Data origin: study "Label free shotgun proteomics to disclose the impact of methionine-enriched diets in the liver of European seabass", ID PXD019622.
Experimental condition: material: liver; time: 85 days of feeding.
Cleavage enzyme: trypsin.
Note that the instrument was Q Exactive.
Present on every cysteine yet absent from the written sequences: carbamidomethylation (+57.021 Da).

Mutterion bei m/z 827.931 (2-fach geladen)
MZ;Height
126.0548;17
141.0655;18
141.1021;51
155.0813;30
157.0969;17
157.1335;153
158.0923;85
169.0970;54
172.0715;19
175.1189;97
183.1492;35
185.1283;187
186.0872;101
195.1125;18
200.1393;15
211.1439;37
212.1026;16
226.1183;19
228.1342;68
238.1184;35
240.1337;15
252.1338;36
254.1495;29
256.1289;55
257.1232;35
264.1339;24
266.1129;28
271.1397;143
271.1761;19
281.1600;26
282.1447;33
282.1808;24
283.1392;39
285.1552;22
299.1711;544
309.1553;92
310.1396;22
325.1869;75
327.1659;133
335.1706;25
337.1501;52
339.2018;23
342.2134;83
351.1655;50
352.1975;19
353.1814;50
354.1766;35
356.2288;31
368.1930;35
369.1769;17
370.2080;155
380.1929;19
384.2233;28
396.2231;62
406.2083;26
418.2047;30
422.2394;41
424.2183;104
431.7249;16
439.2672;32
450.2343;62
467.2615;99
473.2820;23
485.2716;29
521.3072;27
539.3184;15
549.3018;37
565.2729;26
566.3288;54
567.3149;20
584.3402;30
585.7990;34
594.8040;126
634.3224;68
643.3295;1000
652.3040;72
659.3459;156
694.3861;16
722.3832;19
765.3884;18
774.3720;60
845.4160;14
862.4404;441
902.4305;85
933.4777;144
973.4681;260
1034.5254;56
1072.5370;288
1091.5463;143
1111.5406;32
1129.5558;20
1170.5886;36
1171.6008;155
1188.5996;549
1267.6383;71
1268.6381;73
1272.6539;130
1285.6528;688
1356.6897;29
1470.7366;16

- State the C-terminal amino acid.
  It is arginine (R).

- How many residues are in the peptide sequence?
  It contains 16 residues.

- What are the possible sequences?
  ALNAPPGTAPISFNER, 99%

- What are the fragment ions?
  int AP-CO (141.1021); int PG (155.0813); a(2) (157.1335); y(1)-NH3 (158.0923); int AP (169.0970); y(1) (175.1189); int PI-CO (183.1492); b(2) (185.1283); int NA (186.0872); int PP (195.1125); int LN-CO (200.1393); int PI (211.1439); int LN (228.1342); int PGT-H2O (238.1184); int PPG (252.1338); int PGT (256.1289); a(3) (271.1761); b(3)-H2O (281.1600); b(3)-NH3 (282.1447); int API (282.1808); int NAP (283.1392); b(3) (299.1711); int PGTA (327.1659); a(4) (342.2134); b(4)-H2O (352.1975); b(4)-NH3 (353.1814); b(4) (370.2080); int NAPP (380.1929); int LNAP (396.2231); y(3) (418.2047); int PPGTA (424.2183); a(5) (439.2672); b(5)-NH3 (450.2343); b(5) (467.2615); y(4) (565.2729); y(11)-H2O++ (585.7990); y(11)++ (594.8040); y(12)-H2O++ (634.3224); y(12)++ (643.3295); y(5) (652.3040); a(8) (694.3861); b(8) (722.3832); y(6) (765.3884); y(7)-NH3 (845.4160); y(7) (862.4404); y(8) (933.4777); y(9) (1034.5254); y(10) (1091.5463); y(11)-H2O (1170.5886); y(11) (1188.5996); y(12)-H2O (1267.6383); y(12)-H2O 13C (1268.6381); y(12) (1285.6528); y(13) (1356.6897); y(14) (1470.7366)

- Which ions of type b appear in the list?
  b2, b3, b4, b5 and b8.

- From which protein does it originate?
  Alanine--glyoxylate aminotransferase (A0A8C4EA06), residues 247 to 262; it is shared, with other genes numbering 7.